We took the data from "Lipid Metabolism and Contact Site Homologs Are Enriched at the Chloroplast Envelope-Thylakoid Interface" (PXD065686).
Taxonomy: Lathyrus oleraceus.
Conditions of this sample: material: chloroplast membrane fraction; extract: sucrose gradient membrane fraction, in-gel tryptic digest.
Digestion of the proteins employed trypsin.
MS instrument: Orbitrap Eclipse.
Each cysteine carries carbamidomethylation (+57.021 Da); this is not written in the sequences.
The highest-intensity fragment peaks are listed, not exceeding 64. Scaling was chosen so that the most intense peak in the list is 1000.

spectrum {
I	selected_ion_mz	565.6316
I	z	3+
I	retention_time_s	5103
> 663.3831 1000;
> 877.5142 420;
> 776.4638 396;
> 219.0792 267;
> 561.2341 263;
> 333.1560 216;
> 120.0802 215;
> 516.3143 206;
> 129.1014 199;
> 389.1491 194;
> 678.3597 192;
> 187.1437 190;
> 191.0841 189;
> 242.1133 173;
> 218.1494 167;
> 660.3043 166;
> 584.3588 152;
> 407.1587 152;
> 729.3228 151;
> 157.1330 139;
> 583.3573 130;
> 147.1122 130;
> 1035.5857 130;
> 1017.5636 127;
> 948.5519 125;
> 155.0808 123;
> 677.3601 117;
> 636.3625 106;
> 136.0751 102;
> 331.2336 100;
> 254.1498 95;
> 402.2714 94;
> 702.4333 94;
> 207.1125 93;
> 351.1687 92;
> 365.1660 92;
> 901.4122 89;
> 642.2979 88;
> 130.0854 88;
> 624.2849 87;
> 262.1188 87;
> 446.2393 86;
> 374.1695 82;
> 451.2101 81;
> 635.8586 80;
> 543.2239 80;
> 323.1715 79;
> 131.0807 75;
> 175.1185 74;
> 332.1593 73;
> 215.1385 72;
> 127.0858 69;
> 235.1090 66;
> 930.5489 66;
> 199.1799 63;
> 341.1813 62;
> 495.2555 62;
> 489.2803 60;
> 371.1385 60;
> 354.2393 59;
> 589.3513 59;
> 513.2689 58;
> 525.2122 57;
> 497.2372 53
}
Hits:
- M[Oxidation]ASTPGVSATLFNALAK (0.99)
Precursor error: +1.2 ppm | Explained intensity: 74% | Bonds covered: 13 of 16 | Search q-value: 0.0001 | Neutral mass: 1693.873 Da
Peak identities:
147.11 → y1
218.15 → y2
331.23 → y3
402.27 → y4
516.31 → y5
663.38 → y6
776.46 → y7
877.51 → y8
948.55 → y9
1035.59 → y10
219.08 → b2
407.16 → b4
561.23 → b6
660.30 → b7
129.10 → y1-H2O
130.09 → y1-NH3
930.55 → y9-H2O
1017.56 → y10-H2O
635.86 → y13-H2O 2+
155.08 → b2-CH4SO
242.11 → b3-CH4SO
389.15 → b4-H2O
497.24 → b6-CH4SO
543.22 → b6-H2O
642.30 → b7-H2O
729.32 → b8-H2O
901.41 → b10-H2O
191.08 → a2
187.14 → int. TL-CO
215.14 → int. TL
254.15 → int. PGV
262.12 → int. FN
333.16 → int. FNA
341.18 → int. PGVS
446.24 → int. LFNA
513.27 → int. PGVSAT
120.08 → imm F
636.36 → y13-H2O 2+ 13C